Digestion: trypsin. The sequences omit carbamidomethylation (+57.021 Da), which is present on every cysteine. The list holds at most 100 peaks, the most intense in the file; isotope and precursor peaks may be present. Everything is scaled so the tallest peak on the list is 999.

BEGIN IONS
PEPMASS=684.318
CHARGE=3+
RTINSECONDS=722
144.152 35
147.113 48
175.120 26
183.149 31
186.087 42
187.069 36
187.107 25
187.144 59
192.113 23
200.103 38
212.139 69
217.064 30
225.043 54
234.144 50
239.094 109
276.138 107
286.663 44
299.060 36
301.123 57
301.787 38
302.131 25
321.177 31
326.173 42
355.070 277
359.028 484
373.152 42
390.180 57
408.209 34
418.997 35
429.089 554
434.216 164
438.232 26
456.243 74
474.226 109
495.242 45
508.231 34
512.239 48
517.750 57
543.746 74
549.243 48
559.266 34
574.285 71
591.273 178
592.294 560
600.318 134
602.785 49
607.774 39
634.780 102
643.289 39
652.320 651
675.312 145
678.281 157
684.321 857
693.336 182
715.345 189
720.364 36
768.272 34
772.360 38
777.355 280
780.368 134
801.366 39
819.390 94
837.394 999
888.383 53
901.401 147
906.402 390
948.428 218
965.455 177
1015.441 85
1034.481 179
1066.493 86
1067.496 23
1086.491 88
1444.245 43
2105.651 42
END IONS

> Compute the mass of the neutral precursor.
Computed: 2049.932 Da. Method: (m/z − 1.00728) × 3.

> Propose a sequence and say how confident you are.
KM(ox)NPIDGENAQGSTPSSSSK (confidence 0.99)

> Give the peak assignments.
837.394 y9, 684.321 prec 3+, 592.294 y6, 948.428 y10-NH3, 715.345 b6, 693.336 y7, 965.455 y10, 901.401 b8, 600.318 b5, 780.368 y8, 474.226 y10-H2O 2+, 276.138 b2, 819.390 y9-H2O, 1086.491 b10, 1015.441 b9, 543.746 b10 2+, 574.285 y6-H2O, 212.139 b2-CH4SO, 390.180 b3, 234.144 y2, 512.239 internal PIDGE, 147.113 y1, 495.242 y5, 326.173 internal PID, 186.087 internal NA, 373.152 b3-NH3, 607.774 b11 2+, 772.360 b7, 200.103 internal AQ, 508.231 b9 2+, 408.209 y4, 321.177 y3
Apparently also in the isolation window: VSM(ox)KEVEDQMR, charge 2, m/z 684.32; its peaks: 175.120 y1, 187.107 b2, 434.216 y3, 549.243 y4, 777.355 y6, 906.402 y7